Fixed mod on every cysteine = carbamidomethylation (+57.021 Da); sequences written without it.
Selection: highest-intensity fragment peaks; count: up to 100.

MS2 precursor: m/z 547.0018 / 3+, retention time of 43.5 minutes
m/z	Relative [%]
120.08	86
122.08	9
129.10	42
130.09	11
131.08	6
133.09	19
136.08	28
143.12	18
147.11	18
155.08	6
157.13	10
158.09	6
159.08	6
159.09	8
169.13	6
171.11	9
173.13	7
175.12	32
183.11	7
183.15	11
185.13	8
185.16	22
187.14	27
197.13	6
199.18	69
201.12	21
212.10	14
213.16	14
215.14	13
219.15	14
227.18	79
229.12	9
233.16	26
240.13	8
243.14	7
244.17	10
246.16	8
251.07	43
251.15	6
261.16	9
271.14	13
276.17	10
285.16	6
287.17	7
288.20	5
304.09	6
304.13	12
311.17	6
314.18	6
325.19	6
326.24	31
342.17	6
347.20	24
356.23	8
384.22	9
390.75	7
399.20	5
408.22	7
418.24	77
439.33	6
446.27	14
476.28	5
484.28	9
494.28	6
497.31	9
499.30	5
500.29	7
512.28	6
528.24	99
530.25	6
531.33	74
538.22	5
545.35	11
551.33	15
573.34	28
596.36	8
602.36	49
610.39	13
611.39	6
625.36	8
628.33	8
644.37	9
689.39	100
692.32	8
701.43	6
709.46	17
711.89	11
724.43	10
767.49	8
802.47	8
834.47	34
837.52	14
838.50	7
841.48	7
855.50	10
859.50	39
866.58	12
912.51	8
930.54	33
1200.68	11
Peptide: ILVIGGGVAGLSAIATAR (0.99)
Calculated mass: 1637.9828 Da; Precursor error: +0.4 ppm; Share of listed intensity explained: 48%; Bonds covered: 14 of 17; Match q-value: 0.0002; Order not shown by the fragments: none
Labelled peaks: 689.39 = y7; 227.18 = b2; 418.24 = y4; 531.33 = y5; 199.18 = a2; 602.36 = y6; 859.50 = y9; 930.54 = y10; 175.12 = y1; 326.24 = b3; 347.20 = y3; 185.16 = internal-LV-CO; 201.12 = internal-LS; 143.12 = internal-IG-CO; 709.46 = b8; 837.52 = b10; 213.16 = internal-LV; 271.14 = internal-GGGV; 610.39 = b7; 1200.68 = y14; 157.13 = internal-AI-CO; 171.11 = internal-IG; 802.47 = y8; 185.13 = internal-AI; 246.16 = y2; 841.48 = y9-H2O; 183.11 = internal-LS-H2O; 173.13 = internal-LS-CO; 158.09 = y1-NH3; 131.08 = internal-SA-CO; 285.16 = internal-IGGG; 159.08 = internal-SA; 439.33 = b4

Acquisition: The sample material stems from Pocillopora acuta. Digested with trypsin. Instrument: Q Exactive HF (fragmentation by HCD).